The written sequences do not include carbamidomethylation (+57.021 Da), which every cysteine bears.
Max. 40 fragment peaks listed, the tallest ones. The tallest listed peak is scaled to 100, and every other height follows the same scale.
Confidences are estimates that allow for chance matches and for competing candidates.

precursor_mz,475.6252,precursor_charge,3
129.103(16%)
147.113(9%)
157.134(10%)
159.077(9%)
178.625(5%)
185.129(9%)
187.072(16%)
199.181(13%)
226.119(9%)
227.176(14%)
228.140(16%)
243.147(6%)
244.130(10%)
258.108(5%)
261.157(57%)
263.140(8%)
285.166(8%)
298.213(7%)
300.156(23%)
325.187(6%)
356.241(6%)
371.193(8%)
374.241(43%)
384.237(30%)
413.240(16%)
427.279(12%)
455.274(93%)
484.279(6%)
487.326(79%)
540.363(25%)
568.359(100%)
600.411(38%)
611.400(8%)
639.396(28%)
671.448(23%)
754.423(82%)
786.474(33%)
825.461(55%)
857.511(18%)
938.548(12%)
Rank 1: RQVALADAILINK, near certain, 99%
Formula: C63H113N19O18 | Error: +1.9 ppm | Cleavages seen: 11 of 12 | Observed mass: 1423.854 Da
What each peak is: 568.359 [b5], 455.274 [b4], 754.423 [b7], 487.326 [y4], 261.157 [y2], 825.461 [b8], 374.241 [y3], 600.411 [y5], 786.474 [y7], 384.237 [b3], 639.396 [b6], 540.363 [a5], 300.156 [internal-LAD], 671.448 [y6], 857.511 [y8], 187.072 [internal-AD], 413.240 [internal-DAIL], 129.103 [y1-H2O], 228.140 [b4^2], 227.176 [internal-IL], 199.181 [internal-IL-CO], 427.279 [a4], 938.548 [b9], 157.134 [internal-AL-CO], 244.130 [y2-NH3], 147.113 [y1], 185.129 [internal-AL], 159.077 [internal-AD-CO], 285.166 [b2], 611.400 [a6], 371.193 [internal-ALAD], 298.213 [internal-AIL], 356.241 [a3], 243.147 [y2-H2O], 258.108 [internal-ADA]

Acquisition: Source species: Homo sapiens. Fragmentation by HCD.